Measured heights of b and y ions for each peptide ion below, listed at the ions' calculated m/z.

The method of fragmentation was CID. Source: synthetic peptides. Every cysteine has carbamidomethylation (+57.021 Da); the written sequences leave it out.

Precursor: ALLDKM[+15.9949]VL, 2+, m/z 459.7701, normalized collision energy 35
-----
787.438:0.680 "b7"
734.412:1.000 "y6"
688.370:0.160 "b6"
621.328:0.390 "y5"
541.334:0.020 "b5"
506.301:0.060 "y4"
424.252:0.060 "y7²⁺"
413.239:0.050 "b4"
394.223:0.400 "b7²⁺"
378.206:0.010 "y3"
367.709:0.410 "y6²⁺"
344.689:0.040 "b6²⁺"
298.213:0.110 "b3"
253.654:0.060 "y4²⁺"
231.170:0.050 "y2"
185.128:0.340 "b2"
132.102:0.030 "y1"
-----

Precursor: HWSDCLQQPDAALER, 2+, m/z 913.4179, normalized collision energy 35
-----
1688.770:0.040 "y14"
1651.717:0.060 "b14"
1522.674:0.030 "b13"
1502.690:0.730 "y13"
1415.658:0.150 "y12"
1409.590:0.050 "b12"
1338.553:0.050 "b11"
1300.631:0.320 "y11"
1267.516:0.330 "b10"
1140.601:0.140 "y10"
1055.436:0.550 "b8"
1027.517:0.280 "y9"
927.378:0.160 "b7"
899.458:0.280 "y8"
844.888:0.220 "y14²⁺"
799.319:0.160 "b6"
771.400:1.000 "y7"
708.333:0.030 "y12²⁺"
686.235:0.050 "b5"
674.347:0.030 "y6"
559.320:0.560 "y5"
526.204:0.150 "b4"
488.283:0.060 "y4"
417.246:0.050 "y3"
411.178:0.020 "b3"
324.146:0.310 "b2"
304.162:0.020 "y2"
-----

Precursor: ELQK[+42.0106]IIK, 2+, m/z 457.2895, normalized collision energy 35
-----
767.466:0.230 "b6"
671.445:0.400 "y5"
654.382:0.120 "b5"
543.386:1.000 "y4"
541.298:0.020 "b4"
392.768:0.020 "y6²⁺"
373.281:0.830 "y3"
371.193:0.050 "b3"
336.226:0.470 "y5²⁺"
327.695:0.100 "b5²⁺"
260.197:0.990 "y2"
243.134:0.100 "b2"
147.113:0.880 "y1"
-----

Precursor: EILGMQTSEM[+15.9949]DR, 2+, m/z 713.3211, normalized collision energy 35
-----
1251.523:0.030 "b11"
1183.508:0.120 "y10"
1136.496:0.020 "b10"
1070.424:0.520 "y9"
1013.403:0.130 "y8"
989.461:0.030 "b9"
882.362:0.590 "y7"
860.418:0.030 "b8"
773.386:0.070 "b7"
754.304:0.520 "y6"
672.339:0.130 "b6"
653.256:0.350 "y5"
648.800:0.020 "y11²⁺"
592.258:1.000 "y10²⁺"
566.224:0.140 "y4"
544.280:0.090 "b5"
535.716:0.090 "y9²⁺"
507.205:0.030 "y8²⁺"
441.685:0.010 "y7²⁺"
437.181:0.080 "y3"
413.239:0.030 "b4"
356.218:0.040 "b3"
290.146:0.040 "y2"
243.134:0.050 "b2"
-----

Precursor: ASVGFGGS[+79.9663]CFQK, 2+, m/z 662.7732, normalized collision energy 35
-----
1178.434:0.160 "b11"
1067.402:0.470 "y9"
1050.375:0.070 "b10"
1010.380:0.260 "y8"
903.307:0.030 "b9"
863.312:0.990 "y7"
806.290:0.180 "y6"
749.269:0.120 "y5"
743.276:0.010 "b8"
627.255:0.140 "y11²⁺"
583.739:1.000 "y10²⁺"
582.270:0.160 "y4"
576.278:0.070 "b7"
534.204:0.670 "y9²⁺"
519.256:0.050 "b6"
505.694:0.070 "y8²⁺"
462.235:0.220 "b5"
432.160:0.020 "y7²⁺"
422.240:0.070 "y3"
403.649:0.020 "y6²⁺"
315.166:0.070 "b4"
275.171:0.030 "y2"
258.145:0.120 "b3"
-----

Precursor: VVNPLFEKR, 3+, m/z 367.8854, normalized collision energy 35
-----
501.790:0.150 "y8²⁺"
452.256:1.000 "y7²⁺"
395.235:0.060 "y6²⁺"
313.187:0.010 "b3"
303.214:0.010 "y2"
199.144:0.100 "b2"
-----

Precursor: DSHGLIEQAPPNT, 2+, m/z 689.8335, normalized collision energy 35
-----
1048.506:0.060 "b10"
951.453:1.000 "b9"
880.416:0.120 "b8"
869.436:0.020 "y8"
756.352:0.080 "y7"
752.357:0.040 "b7"
632.320:0.020 "y12²⁺"
630.304:0.160 "b12²⁺"
627.310:0.030 "y6"
623.315:0.150 "b6"
573.283:0.020 "b11²⁺"
510.231:0.030 "b5"
499.251:0.080 "y5"
428.214:0.790 "y4"
331.161:0.050 "y3"
-----

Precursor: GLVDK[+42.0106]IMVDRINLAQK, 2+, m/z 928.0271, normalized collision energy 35
-----
1708.941:0.120 "b15"
1585.873:0.040 "y13"
1580.883:0.570 "b14"
1509.846:0.400 "b13"
1470.846:0.030 "y12"
1396.762:0.300 "b12"
1300.741:0.240 "y11"
1282.719:0.390 "b11"
1187.656:0.650 "y10"
1169.635:0.270 "b10"
1056.616:0.300 "y9"
1013.534:0.240 "b9"
957.548:0.330 "y8"
899.516:0.180 "y15²⁺"
898.507:0.200 "b8"
854.974:0.090 "b15²⁺"
842.521:1.000 "y7"
799.438:0.290 "b7"
793.440:0.310 "y13²⁺"
790.945:0.140 "b14²⁺"
755.427:0.330 "b13²⁺"
735.927:0.910 "y12²⁺"
698.884:0.070 "b12²⁺"
686.420:0.170 "y6"
668.398:0.220 "b6"
641.863:0.070 "b11²⁺"
594.332:0.030 "y10²⁺"
585.321:0.100 "b10²⁺"
573.336:0.190 "y5"
555.314:0.160 "b5"
528.812:0.020 "y9²⁺"
479.277:0.010 "y8²⁺"
459.293:0.140 "y4"
385.208:0.100 "b4"
346.208:0.200 "y3"
275.171:0.030 "y2"
-----

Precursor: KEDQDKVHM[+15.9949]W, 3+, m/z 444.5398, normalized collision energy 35
-----
616.257:0.089 "b5"
602.259:0.822 "y9²⁺"
588.260:0.133 "y4"
564.261:0.311 "b9²⁺"
537.737:0.133 "y8²⁺"
501.230:0.022 "b4"
490.743:1.000 "b8²⁺"
489.191:0.089 "y3"
480.224:0.222 "y7²⁺"
373.172:0.178 "b3"
358.681:0.156 "y5²⁺"
352.133:0.533 "y2"
205.097:0.178 "y1"
-----

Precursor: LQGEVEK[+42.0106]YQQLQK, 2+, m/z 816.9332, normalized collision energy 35
-----
1486.754:0.370 "b12"
1391.717:0.830 "y11"
1358.695:0.280 "b11"
1334.695:0.110 "y10"
1245.611:0.330 "b10"
1205.652:0.600 "y9"
1117.552:0.370 "b9"
1106.584:0.990 "y8"
989.494:0.410 "b8"
977.541:0.640 "y7"
826.430:0.110 "b7"
807.436:1.000 "y6"
760.391:0.120 "y12²⁺"
743.880:0.010 "b12²⁺"
696.362:0.270 "y11²⁺"
679.851:0.030 "b11²⁺"
656.325:0.140 "b6"
644.373:0.560 "y5"
623.309:0.060 "b10²⁺"
603.330:0.040 "y9²⁺"
553.796:0.010 "y8²⁺"
527.282:0.120 "b5"
516.314:0.370 "y4"
428.214:0.110 "b4"
388.255:0.170 "y3"
299.171:0.030 "b3"
275.171:0.090 "y2"
242.150:0.070 "b2"
-----

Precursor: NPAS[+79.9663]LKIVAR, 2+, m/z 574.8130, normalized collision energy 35
-----
974.507:0.030 "b9"
937.523:0.050 "y8"
903.470:0.020 "b8"
866.486:0.220 "y7"
804.402:0.040 "b7"
699.488:0.210 "y6"
691.317:0.060 "b6"
586.404:0.110 "y5"
563.223:0.060 "b5"
517.792:1.000 "y9²⁺"
487.757:0.050 "b9²⁺"
469.265:0.610 "y8²⁺"
458.309:0.260 "y4"
452.239:0.010 "b8²⁺"
450.138:0.080 "b4"
433.747:0.190 "y7²⁺"
402.704:0.090 "b7²⁺"
350.247:0.020 "y6²⁺"
346.162:0.020 "b6²⁺"
345.224:0.100 "y3"
293.705:0.020 "y5²⁺"
283.140:0.070 "b3"
246.156:0.070 "y2"
212.103:0.100 "b2"
175.119:0.050 "y1"
-----

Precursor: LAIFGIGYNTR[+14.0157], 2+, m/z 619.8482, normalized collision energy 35
-----
1125.605:0.010 "y10"
1054.568:0.090 "y9"
1050.562:0.040 "b10"
949.514:0.040 "b9"
941.484:0.750 "y8"
835.471:0.100 "b8"
794.416:1.000 "y7"
737.394:0.330 "y6"
672.408:0.150 "b7"
624.310:0.300 "y5"
567.289:0.380 "y4"
563.306:0.060 "y10²⁺"
527.788:0.670 "y9²⁺"
502.302:0.520 "b5"
471.246:0.170 "y8²⁺"
445.281:0.150 "b4"
404.225:0.200 "y3"
369.201:0.010 "y6²⁺"
298.213:0.210 "b3"
290.182:0.060 "y2"
189.135:0.020 "y1"
185.128:0.040 "b2"
-----

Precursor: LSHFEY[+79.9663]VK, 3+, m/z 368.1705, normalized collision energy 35
-----
765.322:0.030 "y5"
495.210:1.000 "y7²⁺"
489.211:0.030 "y3"
451.694:0.030 "y6²⁺"
383.165:0.030 "y5²⁺"
338.182:0.020 "b3"
307.650:0.010 "b5²⁺"
201.123:0.020 "b2"
-----

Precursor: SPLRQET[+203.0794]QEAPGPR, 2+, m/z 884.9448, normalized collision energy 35
-----
1594.771:0.030 "b13"
1497.718:0.050 "b12"
1343.644:0.210 "b10"
1315.612:0.180 "y10"
1272.607:0.770 "b9"
1187.554:0.050 "y9"
1143.564:0.030 "b8"
1058.511:0.400 "y8"
841.429:0.060 "y13²⁺"
797.889:0.020 "b13²⁺"
792.902:0.150 "y12²⁺"
754.384:0.100 "y7"
736.360:0.210 "y11²⁺"
711.378:0.410 "b6"
626.326:0.090 "y6"
582.336:0.040 "b5"
497.283:1.000 "y5"
454.277:0.110 "b4"
426.246:0.270 "y4"
329.193:0.020 "y3"
272.172:0.020 "y2"
-----